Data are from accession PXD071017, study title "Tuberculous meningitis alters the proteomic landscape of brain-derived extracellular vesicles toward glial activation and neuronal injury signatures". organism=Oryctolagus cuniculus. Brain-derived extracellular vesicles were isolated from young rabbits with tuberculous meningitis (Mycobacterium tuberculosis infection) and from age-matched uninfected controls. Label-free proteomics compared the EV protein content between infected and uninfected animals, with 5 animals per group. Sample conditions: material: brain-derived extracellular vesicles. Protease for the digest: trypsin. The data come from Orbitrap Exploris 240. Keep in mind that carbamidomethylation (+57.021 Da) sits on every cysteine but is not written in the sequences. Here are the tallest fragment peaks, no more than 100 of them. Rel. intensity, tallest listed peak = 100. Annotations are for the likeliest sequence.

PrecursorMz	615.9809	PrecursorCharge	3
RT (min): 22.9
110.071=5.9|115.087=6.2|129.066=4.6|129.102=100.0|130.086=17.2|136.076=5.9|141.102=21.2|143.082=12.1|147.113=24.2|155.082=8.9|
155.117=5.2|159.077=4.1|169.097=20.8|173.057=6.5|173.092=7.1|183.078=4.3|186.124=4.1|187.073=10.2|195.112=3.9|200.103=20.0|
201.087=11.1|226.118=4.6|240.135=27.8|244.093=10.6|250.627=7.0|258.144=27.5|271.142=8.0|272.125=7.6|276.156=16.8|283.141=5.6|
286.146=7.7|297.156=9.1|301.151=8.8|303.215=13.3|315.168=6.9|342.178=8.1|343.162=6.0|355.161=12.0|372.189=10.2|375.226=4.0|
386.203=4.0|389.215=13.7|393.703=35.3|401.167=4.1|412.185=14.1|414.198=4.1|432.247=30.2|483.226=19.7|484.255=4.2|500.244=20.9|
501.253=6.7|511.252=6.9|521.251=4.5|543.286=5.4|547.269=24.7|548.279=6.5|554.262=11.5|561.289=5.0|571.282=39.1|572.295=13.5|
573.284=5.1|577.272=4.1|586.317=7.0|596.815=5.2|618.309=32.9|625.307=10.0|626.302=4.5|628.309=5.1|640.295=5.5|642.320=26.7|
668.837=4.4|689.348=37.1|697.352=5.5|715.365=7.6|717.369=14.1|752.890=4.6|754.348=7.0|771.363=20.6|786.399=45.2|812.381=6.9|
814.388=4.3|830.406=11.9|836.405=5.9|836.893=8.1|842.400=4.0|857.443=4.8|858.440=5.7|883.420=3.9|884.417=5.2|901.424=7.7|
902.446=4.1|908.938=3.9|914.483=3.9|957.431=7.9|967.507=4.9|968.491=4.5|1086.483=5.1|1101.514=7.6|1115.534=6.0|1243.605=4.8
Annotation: 303.215 y2, 967.507 y10, 484.255 y10++, 548.279 y12++, 596.815 y13++, 668.837 y15++, 717.369 y16++, 752.890 y17++, 129.066 b2, 200.103 b3, 271.142 b4, 342.178 b5, 836.405 b21++, 110.071 Imm-H
Peptide call: GAAAAAPSGPGAHGGGGALDKR
Confidence: highly likely, 90%
Mods: none; Elemental formula: C76H124N28O26; Explained intensity: 10%; Bonds covered: 11 of 21; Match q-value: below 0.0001; Source protein: Potassium channel tetramerization domain containing 8 (KCTD8, G1TIL8); Position in protein: 182-203; Measured neutral mass: 1844.921 Da; Order taken from the database: G1-A2, S8-G9, G11-A12, H13-D20